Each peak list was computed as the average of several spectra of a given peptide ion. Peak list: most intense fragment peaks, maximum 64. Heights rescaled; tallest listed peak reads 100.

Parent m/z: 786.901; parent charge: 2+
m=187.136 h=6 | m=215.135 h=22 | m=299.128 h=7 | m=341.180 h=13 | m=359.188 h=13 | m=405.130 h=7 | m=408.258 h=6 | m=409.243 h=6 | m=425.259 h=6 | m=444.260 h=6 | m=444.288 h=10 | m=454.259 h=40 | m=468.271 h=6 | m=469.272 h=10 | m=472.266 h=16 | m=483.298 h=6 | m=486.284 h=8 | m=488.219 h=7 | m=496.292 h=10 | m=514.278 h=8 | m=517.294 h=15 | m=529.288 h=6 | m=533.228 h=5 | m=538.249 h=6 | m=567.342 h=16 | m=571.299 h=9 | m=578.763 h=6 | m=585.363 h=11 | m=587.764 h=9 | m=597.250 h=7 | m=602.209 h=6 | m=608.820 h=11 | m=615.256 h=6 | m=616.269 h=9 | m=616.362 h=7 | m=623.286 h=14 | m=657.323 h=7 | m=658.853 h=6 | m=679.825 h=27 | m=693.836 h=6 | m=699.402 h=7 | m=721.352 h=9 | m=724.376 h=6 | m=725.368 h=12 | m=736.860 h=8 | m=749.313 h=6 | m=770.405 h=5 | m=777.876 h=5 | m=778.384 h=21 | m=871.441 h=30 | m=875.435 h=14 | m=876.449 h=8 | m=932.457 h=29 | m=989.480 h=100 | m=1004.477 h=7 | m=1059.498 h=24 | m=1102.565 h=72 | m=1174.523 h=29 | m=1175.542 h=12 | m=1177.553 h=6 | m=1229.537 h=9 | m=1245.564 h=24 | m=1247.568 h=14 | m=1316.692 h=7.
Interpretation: TLIAN[Deamidated]GMFNNAHIR - high, 99%
Mods: deamidation on N5
Elemental formula: C68H109N21O20S
Monoisotopic mass: 1571.7878 Da
Matched intensity: 31%
Cleavages seen: 9 of 13
Fragment matches:
b2: 215.135
y3: 425.259
a5: 486.284
y4: 496.292
b5: 514.278
b6: 571.299
y10++: 587.764
y11++: 623.286
y12++: 679.825
y6: 724.376
precursor-H2O++: 777.876
precursor-NH3++: 778.384
y7: 871.441
y9: 1059.498
y10: 1174.523
y10 iso1: 1175.542
y11: 1245.564

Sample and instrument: Species: Zea mays. Spectra were acquired by CID fragmentation.